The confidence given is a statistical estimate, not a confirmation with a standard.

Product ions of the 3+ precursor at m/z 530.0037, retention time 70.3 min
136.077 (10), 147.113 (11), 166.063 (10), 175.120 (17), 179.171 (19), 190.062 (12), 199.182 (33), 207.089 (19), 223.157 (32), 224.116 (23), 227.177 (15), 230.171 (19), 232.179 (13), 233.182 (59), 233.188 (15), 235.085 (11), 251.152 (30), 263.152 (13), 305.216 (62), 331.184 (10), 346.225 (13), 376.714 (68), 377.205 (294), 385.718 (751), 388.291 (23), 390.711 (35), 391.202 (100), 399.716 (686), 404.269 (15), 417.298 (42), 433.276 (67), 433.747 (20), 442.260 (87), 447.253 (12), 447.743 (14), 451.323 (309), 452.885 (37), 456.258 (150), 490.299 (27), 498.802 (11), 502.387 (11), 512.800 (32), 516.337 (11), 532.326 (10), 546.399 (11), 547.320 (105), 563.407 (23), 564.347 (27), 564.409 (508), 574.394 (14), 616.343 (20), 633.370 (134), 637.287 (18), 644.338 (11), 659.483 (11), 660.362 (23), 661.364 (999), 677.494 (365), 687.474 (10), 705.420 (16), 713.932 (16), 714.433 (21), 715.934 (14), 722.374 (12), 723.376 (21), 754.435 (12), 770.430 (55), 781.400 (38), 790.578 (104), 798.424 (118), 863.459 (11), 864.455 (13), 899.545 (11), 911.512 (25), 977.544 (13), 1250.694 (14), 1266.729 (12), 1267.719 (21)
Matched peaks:
- y1 +K[TMTpro], 451.323
- y2 +L, 564.409
- y3 +I, 677.494
- y4 +L, 790.578
- b1 +[TMTpro]-Q, 433.276
- b2 +G, 490.299
- b3 +G, 547.320
- b4 +N, 661.364
- b5 +H, 798.424
- b5²⁺, 399.716
- b6 +L, 911.512
- b6²⁺, 456.258
- b7²⁺ +I, 512.800
- y2-H2O, 546.399
- y3-H2O, 659.483
- b4-NH3, 644.338
- b5-NH3, 781.400
- b5-H2O²⁺, 390.711
- b5-NH3²⁺, 391.202
- b6-H2O²⁺, 447.253
- b6-NH3²⁺, 447.743
- a4, 633.370
- a5, 770.430
- int. LI-CO, 199.182
- int. HL-CO, 223.157
- int. LI, 227.177
- int. HL, 251.152
- tag ion, 305.216
Best hit: [TMTpro]-QGGNHLILK[TMTpro] (99%)
Modified residues: a TMTpro tag on the N-terminus and a TMTpro tag on K9
Elemental formula: C59[13C]14H124N16[15N]4O18
Mass error: +8.8 ppm
Share of listed intensity explained: 67%
Backbone bonds with an ion: 8 of 8
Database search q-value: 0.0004
From protein: SH3 and multiple ankyrin repeat domains protein 2 (Shank2, Q80Z38)
Taxon: Mus musculus
Neutral mass: 1586.989 Da
Order taken from the database: none

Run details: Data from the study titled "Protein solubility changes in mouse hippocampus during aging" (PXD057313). The biological material was derived from Mus musculus. Recorded for this sample: run type: fraction series; material: hippocampus; fraction: 7. Digestion of the proteins employed trypsin. Acquisition: HCD on Orbitrap Exploris 480.